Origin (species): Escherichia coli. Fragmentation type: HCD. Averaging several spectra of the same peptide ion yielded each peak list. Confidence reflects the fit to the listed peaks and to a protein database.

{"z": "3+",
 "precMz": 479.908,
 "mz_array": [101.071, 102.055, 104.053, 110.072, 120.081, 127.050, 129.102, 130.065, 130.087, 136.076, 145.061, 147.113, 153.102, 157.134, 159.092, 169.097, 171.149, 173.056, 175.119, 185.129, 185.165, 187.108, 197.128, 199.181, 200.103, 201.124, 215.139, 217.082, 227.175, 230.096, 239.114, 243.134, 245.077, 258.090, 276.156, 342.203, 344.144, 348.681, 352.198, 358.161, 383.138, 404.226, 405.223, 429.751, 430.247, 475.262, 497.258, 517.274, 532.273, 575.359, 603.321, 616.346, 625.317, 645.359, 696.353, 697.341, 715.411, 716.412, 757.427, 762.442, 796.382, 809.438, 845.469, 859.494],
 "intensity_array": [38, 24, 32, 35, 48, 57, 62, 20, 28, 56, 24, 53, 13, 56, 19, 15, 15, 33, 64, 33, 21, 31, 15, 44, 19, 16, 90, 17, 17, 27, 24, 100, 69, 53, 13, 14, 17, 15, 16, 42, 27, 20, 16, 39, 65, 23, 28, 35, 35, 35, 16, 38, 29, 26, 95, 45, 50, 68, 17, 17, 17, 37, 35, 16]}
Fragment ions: y1 +R (175.119), y4 +NAH (497.258), y5 +Q (625.317), y6 +A (696.353), y6(2+) (348.681), y7 +I (809.438), y7(2+) (405.223), b2 +GD (173.056), a2 (145.061), Q immonium (101.071), E immonium (102.055), H immonium (110.072)
First choice: GDVDELIAQNAHR
Probability: 0.99
Could also be: none
Modifications: none; Monoisotopic mass: 1436.7008 Da; Source protein: Xaa-Pro aminopeptidase (pepP, P15034); Residues the ladder does not order: G1-D2, V3-L6, N10-H12